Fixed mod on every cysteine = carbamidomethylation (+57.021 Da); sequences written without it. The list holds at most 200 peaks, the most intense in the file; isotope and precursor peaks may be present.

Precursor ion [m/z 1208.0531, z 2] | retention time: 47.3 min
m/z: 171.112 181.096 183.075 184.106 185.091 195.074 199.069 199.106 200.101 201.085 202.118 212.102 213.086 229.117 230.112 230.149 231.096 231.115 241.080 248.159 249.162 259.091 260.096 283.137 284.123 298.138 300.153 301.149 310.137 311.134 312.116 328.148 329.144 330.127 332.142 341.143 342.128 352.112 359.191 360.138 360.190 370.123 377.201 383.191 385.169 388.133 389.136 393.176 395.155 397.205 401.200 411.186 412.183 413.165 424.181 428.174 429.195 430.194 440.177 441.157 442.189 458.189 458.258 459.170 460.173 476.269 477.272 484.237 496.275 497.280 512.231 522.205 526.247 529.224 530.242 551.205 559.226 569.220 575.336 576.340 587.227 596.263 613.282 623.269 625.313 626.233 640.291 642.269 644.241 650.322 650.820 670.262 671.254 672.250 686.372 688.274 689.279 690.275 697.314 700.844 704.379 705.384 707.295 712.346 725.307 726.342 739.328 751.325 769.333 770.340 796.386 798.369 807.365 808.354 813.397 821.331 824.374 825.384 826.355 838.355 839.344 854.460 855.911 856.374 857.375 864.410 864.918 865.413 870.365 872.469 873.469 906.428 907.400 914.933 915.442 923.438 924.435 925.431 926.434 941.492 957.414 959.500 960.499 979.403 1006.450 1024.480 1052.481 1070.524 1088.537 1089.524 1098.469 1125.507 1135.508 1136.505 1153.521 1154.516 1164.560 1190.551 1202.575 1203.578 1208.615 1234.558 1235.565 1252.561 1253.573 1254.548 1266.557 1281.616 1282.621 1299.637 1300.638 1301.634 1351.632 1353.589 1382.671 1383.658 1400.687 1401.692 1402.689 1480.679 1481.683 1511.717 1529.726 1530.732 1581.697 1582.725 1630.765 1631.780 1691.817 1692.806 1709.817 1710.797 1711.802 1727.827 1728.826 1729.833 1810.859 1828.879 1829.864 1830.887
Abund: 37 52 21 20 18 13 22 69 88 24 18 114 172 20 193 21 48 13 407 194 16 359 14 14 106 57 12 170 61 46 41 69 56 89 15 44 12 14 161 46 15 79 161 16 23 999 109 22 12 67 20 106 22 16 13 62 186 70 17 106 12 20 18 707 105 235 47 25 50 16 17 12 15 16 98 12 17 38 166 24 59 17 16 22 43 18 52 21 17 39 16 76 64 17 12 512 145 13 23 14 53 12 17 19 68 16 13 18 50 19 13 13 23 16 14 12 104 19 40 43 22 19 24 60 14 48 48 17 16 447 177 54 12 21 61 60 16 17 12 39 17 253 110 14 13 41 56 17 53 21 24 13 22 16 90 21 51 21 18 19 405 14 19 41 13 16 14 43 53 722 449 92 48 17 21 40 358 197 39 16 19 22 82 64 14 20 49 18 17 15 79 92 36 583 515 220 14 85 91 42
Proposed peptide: [Acetyl]-SEEAQTPTETPNESPAEVVETK, 0.99
Theoretical neutral mass: 2414.0973 Da
Matched intensity: 80%
Bonds covered: 18 of 21
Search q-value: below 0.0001
Source protein: Uncharacterized protein (PTTT1_LOCUS1945, A0A8J9SXF4)
Position in protein: 2-23
Neutral mass: 2414.092 Da
Order taken from the database: S1-E2, P15-A16, T21-K22
Peak identities: 248.159 is y(2)+, 377.201 is y(3)+, 476.269 is y(4)+, 575.336 is y(5)+, 704.379 is y(6)+, 872.469 is y(8)+, 959.500 is y(9)+, 1088.537 is y(10)+, 1202.575 is y(11)+, 1299.637 is y(12)+, 650.322 is y(12)++, 1400.687 is y(13)+, 700.844 is y(13)++, 1529.726 is y(14)+, 1630.765 is y(15)+, 1727.827 is y(16)+, 864.410 is y(16)++, 1828.879 is y(17)+, 914.933 is y(17)++, 259.091 is b(2)+, 388.133 is b(3)+, 459.170 is b(4)+, 587.227 is b(5)+, 688.274 is b(6)+, 230.149 is y(2)-H2O+, 359.191 is y(3)-H2O+, 458.258 is y(4)-H2O+, 686.372 is y(6)-H2O+, 854.460 is y(8)-H2O+, 941.492 is y(9)-H2O+, 1070.524 is y(10)-H2O+, 1281.616 is y(12)-H2O+, 1382.671 is y(13)-H2O+, 1383.658 is y(13)-NH3+, 1511.717 is y(14)-H2O+, 1709.817 is y(16)-H2O+, 1710.797 is y(16)-NH3+, 855.911 is y(16)-NH3++, 1810.859 is y(17)-H2O+, 906.428 is y(17)-NH3++, 241.080 is b(2)-H2O+, 370.123 is b(3)-H2O+, 441.157 is b(4)-H2O+, 569.220 is b(5)-H2O+, 670.262 is b(6)-H2O+, 671.254 is b(6)-NH3+, 231.096 is a(2)+, 360.138 is a(3)+, 171.112 is TP-CO internal, 181.096 is TP-H2O internal, 183.075 is EA-H2O internal, 184.106 is PN-CO internal, 185.091 is SP internal, 199.106 is TP internal, 200.101 is AQ internal, 201.085 is EA internal, 202.118 is QT-CO internal, 212.102 is PN internal, 229.117 is EV internal, 230.112 is QT internal, 283.137 is AQT-H2O internal, 298.138 is PAE internal, 300.153 is TPT internal, 301.149 is AQT internal, 310.137 is PTE-H2O internal, 311.134 is EAQ-H2O internal, 312.116 is EEA-H2O internal, 328.148 is PTE internal, 329.144 is EAQ internal, 330.127 is EEA internal, 332.142 is TET internal, 341.143 is PNE internal, 385.169 is ESPA internal, 397.205 is PAEV internal, 428.174 is PNES internal, 429.195 is TPTE internal, 430.194 is EAQT internal, 442.189 is ETPN internal, 496.275 is PAEVV internal, 526.247 is PTETP internal, 596.263 is PNESPA internal, 625.313 is PAEVVE internal, 640.291 is PTETPN internal, 231.115 is QT internal iso1, 249.162 is y(2)+ iso1, 260.096 is b(2)+ iso1, 360.190 is y(3)-H2O+ iso1, 389.136 is b(3)+ iso1, 460.173 is b(4)+ iso1, 477.272 is y(4)+ iso1, 497.280 is PAEVV internal iso1, 576.340 is y(5)+ iso1, 650.820 is y(12)++ iso1, 689.279 is b(6)+ iso1, 705.384 is y(6)+ iso1, 864.918 is y(16)++ iso1, 865.413 is y(16)++ iso2, 873.469 is y(8)+ iso1, 960.499 is y(9)+ iso1, 1203.578 is y(11)+ iso1, 1282.621 is y(12)-H2O+ iso1, 1300.638 is y(12)+ iso1, 1301.634 is y(12)+ iso2, 1401.692 is y(13)+ iso1, 1402.689 is y(13)+ iso2, 1530.732 is y(14)+ iso1, 1631.780 is y(15)+ iso1, 1711.802 is y(16)-NH3+ iso1, 1728.826 is y(16)+ iso1, 1729.833 is y(16)+ iso2

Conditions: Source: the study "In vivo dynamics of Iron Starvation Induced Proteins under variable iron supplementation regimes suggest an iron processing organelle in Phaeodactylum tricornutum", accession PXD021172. Sample from Phaeodactylum tricornutum. Recorded for this sample: material: cells. Peptides were produced with trypsin as the protease. Mass spectrometer used: Q Exactive Plus.